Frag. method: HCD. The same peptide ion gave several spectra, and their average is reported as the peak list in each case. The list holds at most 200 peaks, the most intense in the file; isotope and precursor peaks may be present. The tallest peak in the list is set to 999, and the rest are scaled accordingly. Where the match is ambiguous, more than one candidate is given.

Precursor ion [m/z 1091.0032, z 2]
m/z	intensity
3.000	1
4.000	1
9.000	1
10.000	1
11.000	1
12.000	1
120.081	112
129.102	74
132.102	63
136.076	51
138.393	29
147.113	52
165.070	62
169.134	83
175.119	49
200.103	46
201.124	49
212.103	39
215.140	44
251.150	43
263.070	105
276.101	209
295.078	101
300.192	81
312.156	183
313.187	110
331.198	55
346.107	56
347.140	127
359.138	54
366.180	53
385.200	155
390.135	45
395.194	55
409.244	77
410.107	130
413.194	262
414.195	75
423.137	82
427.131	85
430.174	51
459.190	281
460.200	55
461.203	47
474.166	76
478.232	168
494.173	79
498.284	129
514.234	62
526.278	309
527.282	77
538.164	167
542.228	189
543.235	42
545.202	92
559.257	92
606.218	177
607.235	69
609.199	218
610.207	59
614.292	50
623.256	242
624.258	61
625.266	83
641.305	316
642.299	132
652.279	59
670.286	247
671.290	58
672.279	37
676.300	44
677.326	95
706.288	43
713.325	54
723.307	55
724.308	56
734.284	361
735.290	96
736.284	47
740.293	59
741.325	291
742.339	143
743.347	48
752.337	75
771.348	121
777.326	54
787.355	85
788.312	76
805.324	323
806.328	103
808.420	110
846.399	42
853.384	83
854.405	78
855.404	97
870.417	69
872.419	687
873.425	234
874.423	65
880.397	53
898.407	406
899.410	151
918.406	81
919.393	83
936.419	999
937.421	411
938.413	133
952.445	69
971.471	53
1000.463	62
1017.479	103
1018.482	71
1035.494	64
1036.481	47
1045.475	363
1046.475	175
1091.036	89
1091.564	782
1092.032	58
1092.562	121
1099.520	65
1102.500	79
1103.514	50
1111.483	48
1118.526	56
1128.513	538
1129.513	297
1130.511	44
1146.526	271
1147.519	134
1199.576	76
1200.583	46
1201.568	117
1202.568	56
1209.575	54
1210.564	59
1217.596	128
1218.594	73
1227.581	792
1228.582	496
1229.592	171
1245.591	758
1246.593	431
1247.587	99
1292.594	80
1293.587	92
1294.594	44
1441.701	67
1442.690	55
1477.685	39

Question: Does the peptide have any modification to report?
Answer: Yes. Modification entry: oxidation on M15 and oxidation on M16.

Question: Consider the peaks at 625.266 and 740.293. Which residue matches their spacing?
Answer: It works out to 115.027, which fits aspartate (D) (residue mass 115.027).

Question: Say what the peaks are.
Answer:
| m/z | ion |
|---|---|
| 132.102 | y1 |
| 331.198 | y3 |
| 478.232 | y4 |
| 625.266 | y5 |
| 740.293 | y6 |
| 936.419 | y8 |
| 1035.494 | y9 |
| 413.194 | b4 |
| 526.278 | b5 |
| 641.305 | b6 |
| 898.407 | b8 |
| 1045.475 | b9 |
| 1146.526 | b10 |
| 1245.591 | b11 |
| 1441.701 | b13 |
| 313.187 | y3-H2O |
| 676.300 | y6-CH4SO |
| 872.419 | y8-CH4SO |
| 918.406 | y8-H2O |
| 919.393 | y8-NH3 |
| 1017.479 | y9-H2O |
| 1118.526 | y10-H2O |
| 752.337 | b7-H2O |
| 880.397 | b8-H2O |
| 514.234 | b9-H2O 2+ |
| 1128.513 | b10-H2O |
| 1227.581 | b11-H2O |
| 614.292 | b11-H2O 2+ |
| 385.200 | a4 |
| 498.284 | a5 |
| 870.417 | a8 |
| 1217.596 | a11 |
| 200.103 | QA internal |
| 201.124 | TV internal |
| 251.150 | HL internal |
| 263.070 | DM[Oxidation] internal |
| 276.101 | M[Oxidation]Q internal |
| 295.078 | M[Oxidation]M[Oxidation] internal |
| 312.156 | PVD internal |
| 347.140 | M[Oxidation]QA internal |
| 366.180 | HLD internal |
| 410.107 | DM[Oxidation]M[Oxidation] internal |
| 423.137 | M[Oxidation]M[Oxidation]Q internal |
| 459.190 | PVDM[Oxidation] internal |
| 494.173 | M[Oxidation]M[Oxidation]QA internal |
| 538.164 | DM[Oxidation]M[Oxidation]Q internal |
| 606.218 | PVDM[Oxidation]M[Oxidation] internal |
| 734.284 | PVDM[Oxidation]M[Oxidation]Q internal |
| 120.081 | imm(F) |
| 414.195 | b4 isotope |
| 460.200 | PVDM[Oxidation] internal isotope |
| 527.282 | b5 isotope |
| 642.299 | b6 isotope |
| 735.290 | PVDM[Oxidation]M[Oxidation]Q internal isotope |
| 736.284 | PVDM[Oxidation]M[Oxidation]Q internal 2nd isotope |
| 873.425 | y8-CH4SO isotope |
| 874.423 | y8-CH4SO 2nd isotope |
| 899.410 | b8 isotope |
| 937.421 | y8 isotope |
| 938.413 | y8 2nd isotope |
| 1018.482 | y9-H2O isotope |
| 1036.481 | y9 isotope |
| 1046.475 | b9 isotope |
| 1129.513 | b10-H2O isotope |
| 1130.511 | b10-H2O 2nd isotope |
| 1147.519 | b10 isotope |
| 1218.594 | a11 isotope |
| 1228.582 | b11-H2O isotope |
| 1229.592 | b11-H2O 2nd isotope |
| 1246.593 | b11 isotope |
| 1247.587 | b11 2nd isotope |
| 1442.690 | b13 isotope |

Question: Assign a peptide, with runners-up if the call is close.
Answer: GAFHLDEQFTVPVDM[Oxidation]M[Oxidation]QAL (prob. 99%)

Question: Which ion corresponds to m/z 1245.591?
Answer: The ion observed at m/z 1245.591 is b11. It represents the first 11 residues (GAFHLDEQFTV), charge 1+.